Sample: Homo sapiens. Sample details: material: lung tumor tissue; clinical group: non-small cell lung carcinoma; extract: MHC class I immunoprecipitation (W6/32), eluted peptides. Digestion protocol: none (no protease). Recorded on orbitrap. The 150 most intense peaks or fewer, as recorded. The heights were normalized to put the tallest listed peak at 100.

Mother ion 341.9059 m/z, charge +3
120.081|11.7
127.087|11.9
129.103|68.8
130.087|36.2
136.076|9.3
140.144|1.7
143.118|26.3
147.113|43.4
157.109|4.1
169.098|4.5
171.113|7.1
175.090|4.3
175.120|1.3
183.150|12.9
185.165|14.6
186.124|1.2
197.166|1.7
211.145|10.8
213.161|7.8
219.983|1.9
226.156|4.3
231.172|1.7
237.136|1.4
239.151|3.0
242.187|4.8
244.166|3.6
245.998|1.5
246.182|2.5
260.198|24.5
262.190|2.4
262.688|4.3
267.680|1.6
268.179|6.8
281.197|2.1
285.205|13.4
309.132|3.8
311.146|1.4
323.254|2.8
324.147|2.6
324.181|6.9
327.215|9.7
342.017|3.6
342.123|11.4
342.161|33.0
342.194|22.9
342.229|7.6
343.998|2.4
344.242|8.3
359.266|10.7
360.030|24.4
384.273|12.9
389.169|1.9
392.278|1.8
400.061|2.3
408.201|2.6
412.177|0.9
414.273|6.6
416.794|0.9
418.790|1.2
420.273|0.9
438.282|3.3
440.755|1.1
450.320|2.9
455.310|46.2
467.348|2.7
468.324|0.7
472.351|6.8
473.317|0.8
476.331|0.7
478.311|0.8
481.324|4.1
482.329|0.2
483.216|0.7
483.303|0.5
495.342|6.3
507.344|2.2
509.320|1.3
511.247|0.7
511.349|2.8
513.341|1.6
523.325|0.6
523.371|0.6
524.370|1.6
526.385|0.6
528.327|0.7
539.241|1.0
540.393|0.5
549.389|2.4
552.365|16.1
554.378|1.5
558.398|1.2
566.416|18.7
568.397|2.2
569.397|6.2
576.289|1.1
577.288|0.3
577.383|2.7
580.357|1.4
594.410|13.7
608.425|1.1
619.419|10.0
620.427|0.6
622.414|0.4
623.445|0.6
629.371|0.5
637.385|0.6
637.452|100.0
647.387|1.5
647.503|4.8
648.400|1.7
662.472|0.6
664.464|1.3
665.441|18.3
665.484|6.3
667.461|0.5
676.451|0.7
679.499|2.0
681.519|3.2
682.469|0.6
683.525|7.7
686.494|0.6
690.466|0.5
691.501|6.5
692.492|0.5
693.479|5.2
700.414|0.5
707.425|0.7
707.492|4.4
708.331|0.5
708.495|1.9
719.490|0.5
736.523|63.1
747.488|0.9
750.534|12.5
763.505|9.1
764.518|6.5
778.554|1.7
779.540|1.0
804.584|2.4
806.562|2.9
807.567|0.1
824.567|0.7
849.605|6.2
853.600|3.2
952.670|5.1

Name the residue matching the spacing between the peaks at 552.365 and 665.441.
The spacing of 113.076 matches leucine or isoleucine (L/I), whose residue mass is 113.084.

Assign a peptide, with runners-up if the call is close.
1. AVRKPIVLK, 0.99

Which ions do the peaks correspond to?
y1-H2O at 129.10 | y1-NH3 at 130.09 | a2 at 143.12 | y1 at 147.11 | b2 at 171.11 | y2-H2O at 242.19 | y2 at 260.20 | b5-H2O^2+ at 267.68 | y5^2+ at 285.21 | b3 at 327.22 | y3 at 359.27 | internal VRK at 384.27 | y7-NH3^2+ at 418.79 | b4-NH3 at 438.28 | b4 at 455.31 | y8-NH3^2+ at 468.32 | y4 at 472.35 | internal VRKP at 481.32 | internal VRKP 13C at 482.33 | internal RKPI at 495.34 | a5 at 524.37 | b5 at 552.37 | a6 at 637.45 | b6 at 665.44 | a7 at 736.52 | b7-NH3 at 747.49 | b7 at 764.52 | y7 at 853.60 | y8 at 952.67